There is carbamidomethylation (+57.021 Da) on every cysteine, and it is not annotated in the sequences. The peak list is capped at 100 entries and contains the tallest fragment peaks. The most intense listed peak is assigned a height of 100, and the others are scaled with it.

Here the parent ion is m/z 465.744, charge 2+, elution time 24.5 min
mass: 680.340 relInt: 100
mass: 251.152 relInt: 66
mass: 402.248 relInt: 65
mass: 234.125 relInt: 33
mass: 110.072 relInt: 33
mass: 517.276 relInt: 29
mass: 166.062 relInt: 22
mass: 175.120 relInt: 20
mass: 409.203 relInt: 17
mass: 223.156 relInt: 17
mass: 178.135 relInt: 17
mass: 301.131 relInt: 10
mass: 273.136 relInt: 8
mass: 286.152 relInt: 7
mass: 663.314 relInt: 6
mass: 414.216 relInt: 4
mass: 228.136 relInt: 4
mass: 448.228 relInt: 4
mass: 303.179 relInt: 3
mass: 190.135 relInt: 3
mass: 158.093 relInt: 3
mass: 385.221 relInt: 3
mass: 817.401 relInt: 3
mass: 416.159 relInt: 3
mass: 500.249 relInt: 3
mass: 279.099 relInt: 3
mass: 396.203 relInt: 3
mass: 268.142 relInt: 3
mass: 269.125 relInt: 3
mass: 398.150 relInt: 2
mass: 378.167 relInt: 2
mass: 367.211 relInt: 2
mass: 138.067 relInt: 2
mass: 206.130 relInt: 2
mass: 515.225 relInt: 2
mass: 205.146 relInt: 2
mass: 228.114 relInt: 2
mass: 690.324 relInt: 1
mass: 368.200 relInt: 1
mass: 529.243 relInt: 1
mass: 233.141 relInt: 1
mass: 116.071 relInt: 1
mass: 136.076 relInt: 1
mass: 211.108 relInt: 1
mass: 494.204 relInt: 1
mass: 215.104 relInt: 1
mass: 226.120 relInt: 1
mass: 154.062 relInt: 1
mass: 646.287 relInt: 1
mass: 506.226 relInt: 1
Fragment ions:
175.120: y(1) +R
303.179: y(2) +Q
402.248: y(3) +V
517.276: y(4) +D
680.340: y(5) +Y
817.401: y(6) +H
409.203: y(6)++
251.152: b(2) +LH
414.216: b(3) +Y
529.243: b(4) +D
158.093: y(1)-NH3
286.152: y(2)-NH3
385.221: y(3)-NH3
500.249: y(4)-NH3
663.314: y(5)-NH3
233.141: b(2)-H2O
396.203: b(3)-H2O
223.156: a(2)
215.104: internal DV
228.136: internal VQ
273.136: internal HY-CO
279.099: internal YD
301.131: internal HY
378.167: internal YDV
416.159: internal HYD
506.226: internal YDVQ
515.225: internal HYDV
110.072: imm H
136.076: imm Y
Match: LHYDVQR
Probability correct: 99%
Theoretical neutral mass: 929.4719 Da; Backbone bonds with an ion: 6 of 6; Taxon: Homo sapiens; Precursor neutral mass: 929.473 Da; Order not fixed by the main ion series: none

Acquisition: Derived from Homo sapiens. Note that fragmentation was by HCD.